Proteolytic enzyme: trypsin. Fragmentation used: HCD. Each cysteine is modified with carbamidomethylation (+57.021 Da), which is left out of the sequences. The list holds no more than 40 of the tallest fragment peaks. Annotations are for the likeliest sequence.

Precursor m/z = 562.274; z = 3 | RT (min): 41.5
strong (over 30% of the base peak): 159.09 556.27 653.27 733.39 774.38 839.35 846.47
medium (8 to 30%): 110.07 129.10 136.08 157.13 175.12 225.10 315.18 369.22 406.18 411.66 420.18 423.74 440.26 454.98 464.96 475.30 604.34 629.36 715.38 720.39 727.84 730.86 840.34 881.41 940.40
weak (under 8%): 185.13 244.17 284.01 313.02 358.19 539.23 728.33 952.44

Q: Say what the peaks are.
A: 733.39 = y(6), 556.27 = parent-H2O³⁺, 159.09 = imm. W, 653.27 = b(6), 846.47 = y(7), 839.35 = b(7), 774.38 = y(13)²⁺, 604.34 = y(5), 420.18 = b(7)²⁺, 730.86 = y(12)²⁺, 110.07 = imm. H, 423.74 = y(7)²⁺, 411.66 = b(7)-NH3²⁺, 175.12 = y(1), 475.30 = y(4), 225.10 = b(2), 715.38 = y(6)-H2O, 539.23 = b(5), 952.44 = b(8), 358.19 = y(6)-H2O²⁺

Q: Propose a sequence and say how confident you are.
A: HSAENNWIEEATKR, probability 99%

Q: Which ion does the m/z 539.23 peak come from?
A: Ion b(5) is the peak at m/z 539.23: the first 5 residues (HSAEN), charge 1+.

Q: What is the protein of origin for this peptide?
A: Dynein axonemal light chain 1 (DNAL1, Q4LDG9), residues 156 to 169.